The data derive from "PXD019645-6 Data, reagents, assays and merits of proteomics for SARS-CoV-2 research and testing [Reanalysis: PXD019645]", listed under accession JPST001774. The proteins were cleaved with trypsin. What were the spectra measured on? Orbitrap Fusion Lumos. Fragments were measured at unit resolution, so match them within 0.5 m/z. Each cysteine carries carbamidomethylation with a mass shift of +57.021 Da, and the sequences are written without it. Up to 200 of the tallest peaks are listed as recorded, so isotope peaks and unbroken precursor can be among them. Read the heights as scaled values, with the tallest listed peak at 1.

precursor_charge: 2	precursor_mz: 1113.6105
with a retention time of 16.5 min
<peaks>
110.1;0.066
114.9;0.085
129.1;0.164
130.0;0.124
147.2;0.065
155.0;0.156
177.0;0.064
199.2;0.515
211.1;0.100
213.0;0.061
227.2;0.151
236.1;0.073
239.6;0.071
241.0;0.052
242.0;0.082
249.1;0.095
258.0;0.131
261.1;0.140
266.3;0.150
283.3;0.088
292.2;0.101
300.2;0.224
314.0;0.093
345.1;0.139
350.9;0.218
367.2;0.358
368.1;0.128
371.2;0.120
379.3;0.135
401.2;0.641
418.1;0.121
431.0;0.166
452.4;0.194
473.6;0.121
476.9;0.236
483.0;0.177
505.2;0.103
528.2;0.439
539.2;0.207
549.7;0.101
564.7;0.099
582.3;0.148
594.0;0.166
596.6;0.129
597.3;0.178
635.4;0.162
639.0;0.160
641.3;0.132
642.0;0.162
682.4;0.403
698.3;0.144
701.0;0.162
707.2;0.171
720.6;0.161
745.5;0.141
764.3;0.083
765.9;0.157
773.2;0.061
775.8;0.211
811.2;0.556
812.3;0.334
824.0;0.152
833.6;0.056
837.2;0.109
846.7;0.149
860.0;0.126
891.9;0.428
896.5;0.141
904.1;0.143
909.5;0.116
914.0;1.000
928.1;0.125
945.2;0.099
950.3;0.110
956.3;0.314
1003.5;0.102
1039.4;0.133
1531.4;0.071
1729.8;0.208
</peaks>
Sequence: TPDSPPTPAPLLLDLGIPAGQR - confident
Formula: C100H164N26O31
Calculated mass: 2225.2056 Da
Mass error: +0.4 ppm
Bond coverage: 11 of 21
Assigned peaks:
| m/z | ion |
|---|---|
| 199.2 | b2+ |
| 314.0 | b3+ |
| 401.2 | b4+ |
| 431.0 | y4+ |
| 528.2 | y5+ |
| 641.3 | y6+ |
| 682.4 | y13++ |
| 698.3 | y7+ |
| 765.9 | y15++ |
| 811.2 | y8+ |
| 812.3 | y8+ M+1 |
| 914.0 | y18++ |
| 1039.4 | y10+ |